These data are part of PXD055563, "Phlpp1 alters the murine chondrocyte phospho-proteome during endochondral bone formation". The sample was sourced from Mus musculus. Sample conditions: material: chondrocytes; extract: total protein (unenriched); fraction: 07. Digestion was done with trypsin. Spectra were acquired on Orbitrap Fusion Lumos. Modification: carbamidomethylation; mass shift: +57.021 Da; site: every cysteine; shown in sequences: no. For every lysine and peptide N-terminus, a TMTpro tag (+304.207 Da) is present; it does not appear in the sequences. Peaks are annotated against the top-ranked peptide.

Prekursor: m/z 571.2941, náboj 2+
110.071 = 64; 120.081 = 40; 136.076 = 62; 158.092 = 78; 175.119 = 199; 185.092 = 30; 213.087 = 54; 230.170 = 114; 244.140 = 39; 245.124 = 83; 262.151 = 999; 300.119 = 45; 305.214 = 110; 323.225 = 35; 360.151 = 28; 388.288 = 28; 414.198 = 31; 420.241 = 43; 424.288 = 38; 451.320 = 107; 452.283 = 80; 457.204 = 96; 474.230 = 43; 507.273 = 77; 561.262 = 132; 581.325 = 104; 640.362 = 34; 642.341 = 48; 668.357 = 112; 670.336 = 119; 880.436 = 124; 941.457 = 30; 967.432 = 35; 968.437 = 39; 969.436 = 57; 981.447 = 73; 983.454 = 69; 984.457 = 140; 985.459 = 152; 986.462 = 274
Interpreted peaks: 120.081 -> imm F, 158.092 -> y1-NH3, 175.119 -> y1, 185.092 -> SP internal, 213.087 -> PD internal, 244.140 -> y2-H2O, 245.124 -> y2-NH3, 262.151 -> y2, 300.119 -> SPD internal, 305.214 -> cleaved tag, 360.151 -> y3-NH3, 424.288 -> a1, 452.283 -> b1, 457.204 -> y4-NH3, 474.230 -> y4, 561.262 -> y5, 581.325 -> b2, 640.362 -> a3, 668.357 -> b3, 880.436 -> b5
Peptide: FESPDSR - 99%
Modified residues: only the fixed ones; Formula: C43[13C]7H77N11[15N]2O17; Precursor mass error: +0.0 ppm; Matched intensity: 61%; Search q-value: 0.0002; Protein: Protein KTI12 homolog (Kti12, Q9D1R2); Residues: 213-219; Residues whose order the peaks leave open: P4-D5